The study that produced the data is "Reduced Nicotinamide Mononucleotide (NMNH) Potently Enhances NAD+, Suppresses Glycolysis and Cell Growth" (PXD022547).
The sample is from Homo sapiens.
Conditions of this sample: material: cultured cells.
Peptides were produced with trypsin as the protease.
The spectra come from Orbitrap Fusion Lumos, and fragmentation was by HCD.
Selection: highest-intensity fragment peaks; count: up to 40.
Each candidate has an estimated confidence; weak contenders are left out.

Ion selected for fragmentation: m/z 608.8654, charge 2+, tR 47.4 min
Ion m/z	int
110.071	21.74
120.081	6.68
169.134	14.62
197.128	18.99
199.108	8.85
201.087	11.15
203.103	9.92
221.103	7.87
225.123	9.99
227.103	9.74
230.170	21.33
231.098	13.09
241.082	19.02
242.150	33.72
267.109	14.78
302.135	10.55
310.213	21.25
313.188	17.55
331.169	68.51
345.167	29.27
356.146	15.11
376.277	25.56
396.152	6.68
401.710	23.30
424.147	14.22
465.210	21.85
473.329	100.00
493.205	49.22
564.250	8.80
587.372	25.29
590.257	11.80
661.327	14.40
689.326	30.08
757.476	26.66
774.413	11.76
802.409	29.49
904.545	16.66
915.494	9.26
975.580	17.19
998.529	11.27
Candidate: LQAFGLNPK[TMT6plex] (99%)
Chemical formula: C54[13C]4H94N13[15N]O14; Precursor mass error: -1.3 ppm; Bond coverage: 6 of 8; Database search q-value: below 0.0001; Protein match: Protein KRI1 homolog (KRI1, Q8N9T8); Protein positions: 674-682; Species: Homo sapiens; Neutral mass: 1215.716 Da
Fragment assignments:
y2 473.329
b2 242.150
y5 757.476
y1 376.277
y3 587.372
cleaved tag 230.170
b3 313.188
y7 975.580
y6 904.545
b2-NH3 225.123
immonium F 120.081